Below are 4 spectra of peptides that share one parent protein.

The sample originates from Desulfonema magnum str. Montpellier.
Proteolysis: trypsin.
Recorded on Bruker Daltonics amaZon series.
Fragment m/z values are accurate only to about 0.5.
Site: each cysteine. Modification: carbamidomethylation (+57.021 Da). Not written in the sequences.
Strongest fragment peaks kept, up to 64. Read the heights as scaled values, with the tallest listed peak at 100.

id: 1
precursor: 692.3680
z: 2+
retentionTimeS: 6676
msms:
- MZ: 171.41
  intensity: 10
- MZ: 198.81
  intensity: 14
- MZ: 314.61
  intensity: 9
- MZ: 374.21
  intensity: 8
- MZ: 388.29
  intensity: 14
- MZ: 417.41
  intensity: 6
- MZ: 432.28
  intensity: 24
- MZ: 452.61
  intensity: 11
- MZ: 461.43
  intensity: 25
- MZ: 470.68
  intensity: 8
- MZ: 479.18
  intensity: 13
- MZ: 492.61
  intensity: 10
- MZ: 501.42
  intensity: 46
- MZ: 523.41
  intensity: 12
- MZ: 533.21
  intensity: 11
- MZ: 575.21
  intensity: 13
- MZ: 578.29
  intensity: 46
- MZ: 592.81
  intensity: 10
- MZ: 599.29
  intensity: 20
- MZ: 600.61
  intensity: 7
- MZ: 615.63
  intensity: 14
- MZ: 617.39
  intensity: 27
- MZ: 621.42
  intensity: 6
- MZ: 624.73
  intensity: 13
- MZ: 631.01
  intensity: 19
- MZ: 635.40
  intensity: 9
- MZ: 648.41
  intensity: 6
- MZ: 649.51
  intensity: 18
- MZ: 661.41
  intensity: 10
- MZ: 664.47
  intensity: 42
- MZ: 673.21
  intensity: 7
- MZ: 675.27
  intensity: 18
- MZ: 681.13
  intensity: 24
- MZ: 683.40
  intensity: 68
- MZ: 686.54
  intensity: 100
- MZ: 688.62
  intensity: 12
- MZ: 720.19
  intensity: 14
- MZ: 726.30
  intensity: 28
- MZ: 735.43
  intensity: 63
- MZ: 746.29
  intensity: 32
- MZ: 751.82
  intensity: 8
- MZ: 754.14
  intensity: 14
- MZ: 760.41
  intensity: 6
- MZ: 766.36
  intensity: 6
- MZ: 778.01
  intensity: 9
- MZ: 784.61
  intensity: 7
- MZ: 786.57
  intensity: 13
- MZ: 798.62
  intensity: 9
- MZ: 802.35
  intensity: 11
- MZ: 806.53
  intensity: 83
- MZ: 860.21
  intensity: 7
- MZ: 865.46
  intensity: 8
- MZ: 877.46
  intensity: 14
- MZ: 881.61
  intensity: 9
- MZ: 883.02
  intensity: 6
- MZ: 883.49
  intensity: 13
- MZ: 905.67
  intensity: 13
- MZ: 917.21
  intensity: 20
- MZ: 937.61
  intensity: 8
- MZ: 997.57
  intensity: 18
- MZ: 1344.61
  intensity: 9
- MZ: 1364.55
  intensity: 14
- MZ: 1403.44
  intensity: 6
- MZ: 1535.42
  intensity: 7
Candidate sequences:
1. YGEEVAAYIQLK | 0.99
Interpreted peaks:
388.29 → y3
479.18 → b4
501.42 → y4
578.29 → b5
621.42 → a6
664.47 → y5
683.40 → precursor-H2O^2
735.43 → y6
806.53 → y7
865.46 → b8-H2O
883.49 → b8
905.67 → y8

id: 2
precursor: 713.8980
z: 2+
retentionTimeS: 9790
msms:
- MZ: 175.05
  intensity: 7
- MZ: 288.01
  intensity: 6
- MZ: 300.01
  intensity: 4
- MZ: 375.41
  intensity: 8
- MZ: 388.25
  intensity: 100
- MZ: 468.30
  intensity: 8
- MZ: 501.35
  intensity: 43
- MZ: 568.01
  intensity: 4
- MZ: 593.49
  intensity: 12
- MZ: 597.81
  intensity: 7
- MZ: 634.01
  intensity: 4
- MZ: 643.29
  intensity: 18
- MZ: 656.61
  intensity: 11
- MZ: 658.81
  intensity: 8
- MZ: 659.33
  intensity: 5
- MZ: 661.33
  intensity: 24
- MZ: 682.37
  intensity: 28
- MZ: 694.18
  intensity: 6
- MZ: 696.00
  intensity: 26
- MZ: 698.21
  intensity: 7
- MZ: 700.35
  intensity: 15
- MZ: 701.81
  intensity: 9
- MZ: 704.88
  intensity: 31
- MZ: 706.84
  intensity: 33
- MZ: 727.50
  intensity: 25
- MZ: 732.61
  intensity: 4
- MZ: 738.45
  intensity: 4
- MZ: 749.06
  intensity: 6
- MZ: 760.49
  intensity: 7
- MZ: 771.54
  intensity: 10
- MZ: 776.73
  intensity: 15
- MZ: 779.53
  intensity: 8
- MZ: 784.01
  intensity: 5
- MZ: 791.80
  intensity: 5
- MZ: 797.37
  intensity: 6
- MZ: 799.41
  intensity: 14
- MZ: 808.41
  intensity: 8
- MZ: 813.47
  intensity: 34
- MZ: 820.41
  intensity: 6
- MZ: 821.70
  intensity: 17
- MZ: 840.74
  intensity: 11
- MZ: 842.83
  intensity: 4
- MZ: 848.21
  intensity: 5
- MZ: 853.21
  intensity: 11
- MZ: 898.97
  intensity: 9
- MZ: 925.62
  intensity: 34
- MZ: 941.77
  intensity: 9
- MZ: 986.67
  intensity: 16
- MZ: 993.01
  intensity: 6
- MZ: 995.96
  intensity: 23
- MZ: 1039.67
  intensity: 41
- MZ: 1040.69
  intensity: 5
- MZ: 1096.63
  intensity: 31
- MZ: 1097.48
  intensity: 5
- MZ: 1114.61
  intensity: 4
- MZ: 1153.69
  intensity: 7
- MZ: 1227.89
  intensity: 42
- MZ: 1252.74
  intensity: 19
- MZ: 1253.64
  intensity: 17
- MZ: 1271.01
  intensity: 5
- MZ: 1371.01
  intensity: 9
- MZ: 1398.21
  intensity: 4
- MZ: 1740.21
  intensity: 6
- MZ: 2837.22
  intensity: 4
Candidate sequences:
1. (pyro)-QSDATTLLLIGGVR | 0.99
Interpreted peaks:
175.05 → y1
388.25 → y4
468.30 → b5-H2O
501.35 → y5
682.37 → b7-H2O
700.35 → b7
704.88 → precursor-H2O^2
727.50 → y7
813.47 → b8
840.74 → y8
941.77 → y9
1039.67 → b10
1040.69 → b10 13C
1096.63 → b11
1097.48 → b11 13C
1153.69 → b12
1252.74 → b13
1253.64 → b13 13C

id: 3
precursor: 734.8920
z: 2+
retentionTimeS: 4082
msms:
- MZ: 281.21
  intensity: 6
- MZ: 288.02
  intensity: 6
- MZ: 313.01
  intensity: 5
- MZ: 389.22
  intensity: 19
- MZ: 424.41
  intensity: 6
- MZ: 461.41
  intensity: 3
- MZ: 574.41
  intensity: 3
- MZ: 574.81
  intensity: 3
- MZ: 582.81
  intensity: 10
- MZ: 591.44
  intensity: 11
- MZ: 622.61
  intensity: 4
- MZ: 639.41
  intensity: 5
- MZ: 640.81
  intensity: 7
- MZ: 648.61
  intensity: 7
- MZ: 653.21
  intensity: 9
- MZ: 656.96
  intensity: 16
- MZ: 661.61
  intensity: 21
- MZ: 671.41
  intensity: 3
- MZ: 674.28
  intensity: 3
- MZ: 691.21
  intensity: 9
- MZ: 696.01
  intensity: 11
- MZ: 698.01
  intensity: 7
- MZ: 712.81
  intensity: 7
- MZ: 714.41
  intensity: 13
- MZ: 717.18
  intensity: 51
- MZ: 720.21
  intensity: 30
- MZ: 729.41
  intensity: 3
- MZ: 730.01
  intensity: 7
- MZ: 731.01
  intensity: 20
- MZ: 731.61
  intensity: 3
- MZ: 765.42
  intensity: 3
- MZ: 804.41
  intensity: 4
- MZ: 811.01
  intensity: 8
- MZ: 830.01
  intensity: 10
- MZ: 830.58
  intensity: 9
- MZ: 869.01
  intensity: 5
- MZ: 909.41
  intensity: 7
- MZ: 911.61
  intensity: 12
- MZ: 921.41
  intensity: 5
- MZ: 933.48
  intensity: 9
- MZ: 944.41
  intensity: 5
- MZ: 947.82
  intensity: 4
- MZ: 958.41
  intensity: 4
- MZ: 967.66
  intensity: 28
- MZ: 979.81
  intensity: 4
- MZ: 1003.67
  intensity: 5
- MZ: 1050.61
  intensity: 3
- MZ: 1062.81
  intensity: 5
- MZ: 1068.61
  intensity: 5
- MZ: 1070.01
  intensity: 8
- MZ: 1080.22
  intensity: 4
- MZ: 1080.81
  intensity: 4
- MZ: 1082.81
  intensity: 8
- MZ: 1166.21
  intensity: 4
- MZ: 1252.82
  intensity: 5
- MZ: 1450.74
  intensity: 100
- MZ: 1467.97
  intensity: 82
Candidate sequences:
1. GVMLTHTNLIGNAK | 0.99
Interpreted peaks:
389.22 → y4
591.44 → y11^2
639.41 → b6
656.96 → y12^2
729.41 → y7
830.58 → y8
967.66 → y9 or b9
1050.61 → y10-H2O
1062.81 → b10-H2O
1068.61 → y10
1080.81 → b10

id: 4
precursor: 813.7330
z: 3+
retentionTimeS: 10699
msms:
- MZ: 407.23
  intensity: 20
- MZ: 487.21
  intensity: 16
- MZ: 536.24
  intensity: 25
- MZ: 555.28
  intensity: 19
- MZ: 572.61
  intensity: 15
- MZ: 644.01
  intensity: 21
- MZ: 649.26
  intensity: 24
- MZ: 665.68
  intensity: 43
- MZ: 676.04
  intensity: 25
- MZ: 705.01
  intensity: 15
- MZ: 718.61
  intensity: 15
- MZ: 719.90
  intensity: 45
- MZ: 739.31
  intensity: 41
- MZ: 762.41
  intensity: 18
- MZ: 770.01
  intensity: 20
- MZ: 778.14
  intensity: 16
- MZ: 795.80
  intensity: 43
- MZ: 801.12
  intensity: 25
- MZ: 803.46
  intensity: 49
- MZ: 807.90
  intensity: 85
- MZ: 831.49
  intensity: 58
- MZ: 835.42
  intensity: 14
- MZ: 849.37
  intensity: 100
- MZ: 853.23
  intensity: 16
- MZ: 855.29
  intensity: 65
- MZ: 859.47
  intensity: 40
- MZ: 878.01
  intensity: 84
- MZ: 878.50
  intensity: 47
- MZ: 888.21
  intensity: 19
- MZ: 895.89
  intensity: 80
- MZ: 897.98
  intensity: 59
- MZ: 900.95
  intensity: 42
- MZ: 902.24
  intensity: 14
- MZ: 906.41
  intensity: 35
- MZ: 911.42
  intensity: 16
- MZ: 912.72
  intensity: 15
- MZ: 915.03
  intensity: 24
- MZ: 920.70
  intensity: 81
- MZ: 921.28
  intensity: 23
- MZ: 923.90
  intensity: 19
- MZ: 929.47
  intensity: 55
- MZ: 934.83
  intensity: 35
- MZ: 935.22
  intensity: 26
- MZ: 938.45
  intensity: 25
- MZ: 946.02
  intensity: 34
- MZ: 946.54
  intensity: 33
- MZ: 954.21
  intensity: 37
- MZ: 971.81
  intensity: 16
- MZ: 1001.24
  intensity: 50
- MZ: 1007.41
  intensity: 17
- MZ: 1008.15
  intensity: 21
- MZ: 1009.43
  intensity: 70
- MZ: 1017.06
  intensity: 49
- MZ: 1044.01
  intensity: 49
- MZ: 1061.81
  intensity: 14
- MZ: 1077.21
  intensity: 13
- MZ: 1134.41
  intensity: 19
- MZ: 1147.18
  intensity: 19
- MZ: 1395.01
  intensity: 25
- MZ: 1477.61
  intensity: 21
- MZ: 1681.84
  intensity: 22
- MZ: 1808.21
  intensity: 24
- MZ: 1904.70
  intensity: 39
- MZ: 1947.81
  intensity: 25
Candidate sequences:
1. FDCTALHGVPTMFIAELEEMK | 0.99
Interpreted peaks:
407.23 → y3
536.24 → y4
555.28 → y9^2
649.26 → y5
665.68 → b12^2
719.90 → y12^2
739.31 → b13^2
778.14 → y6
795.80 → b14^2
807.90 → precursor-H2O^3
831.49 → b15^2
849.37 → y7
895.89 → b16^2
902.24 → b8
1001.24 → b9
1008.15 → b18-H2O^2
1009.43 → y18^2
1017.06 → b18^2
1147.18 → b20^2
1477.61 → b13

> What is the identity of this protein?
AMP binding domains-containing protein (dnm_037090, A0A975GNE0).

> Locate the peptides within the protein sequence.
QSDATTLLLIGGVR (109-122), GVMLTHTNLIGNAK (213-226), FDCTALHGVPTMFIAELEEMK (284-304), YGEEVAAYIQLK (484-495).

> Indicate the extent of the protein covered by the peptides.
A total of 61 of 560 residues (11%).